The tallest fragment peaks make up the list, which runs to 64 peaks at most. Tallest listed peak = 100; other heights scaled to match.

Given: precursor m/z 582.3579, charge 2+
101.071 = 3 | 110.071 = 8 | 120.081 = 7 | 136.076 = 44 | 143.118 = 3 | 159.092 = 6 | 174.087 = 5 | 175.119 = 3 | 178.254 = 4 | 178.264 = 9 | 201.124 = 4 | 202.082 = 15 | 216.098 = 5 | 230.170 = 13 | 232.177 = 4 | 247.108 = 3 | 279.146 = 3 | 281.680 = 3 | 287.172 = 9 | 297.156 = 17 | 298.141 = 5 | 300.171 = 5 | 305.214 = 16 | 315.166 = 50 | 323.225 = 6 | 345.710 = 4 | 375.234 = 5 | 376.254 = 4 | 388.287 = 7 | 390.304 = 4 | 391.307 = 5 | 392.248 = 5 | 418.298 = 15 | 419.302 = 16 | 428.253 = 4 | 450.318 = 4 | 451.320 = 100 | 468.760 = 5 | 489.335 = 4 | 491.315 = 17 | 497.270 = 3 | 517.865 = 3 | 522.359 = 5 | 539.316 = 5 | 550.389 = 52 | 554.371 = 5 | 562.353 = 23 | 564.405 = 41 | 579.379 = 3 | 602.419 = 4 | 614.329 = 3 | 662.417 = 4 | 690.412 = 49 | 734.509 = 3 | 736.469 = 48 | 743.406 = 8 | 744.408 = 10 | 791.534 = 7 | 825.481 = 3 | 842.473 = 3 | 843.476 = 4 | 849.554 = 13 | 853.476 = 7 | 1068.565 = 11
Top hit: NSLLWVK(+304.21) (toss-up); else NSILWVK(+304.21) (toss-up)
Marked peaks (first sequence):
Imm-W: 159.09
a2: 174.09
int SL: 201.12
b2: 202.08
a3: 287.17
b3-H2O: 297.16
b3-NH3: 298.14
int LW: 300.17
cleaved tag: 305.21
b3: 315.17
b4: 428.25
y1: 451.32
y2: 550.39
b5: 614.33
y3: 736.47
y4: 849.55

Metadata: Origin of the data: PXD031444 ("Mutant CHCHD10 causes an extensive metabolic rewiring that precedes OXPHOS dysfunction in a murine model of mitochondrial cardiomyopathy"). The origin of the sample is Mus musculus. The sample: material: heart. Digestion enzyme: trypsin. Instrument: Orbitrap Fusion Lumos (fragmentation by HCD).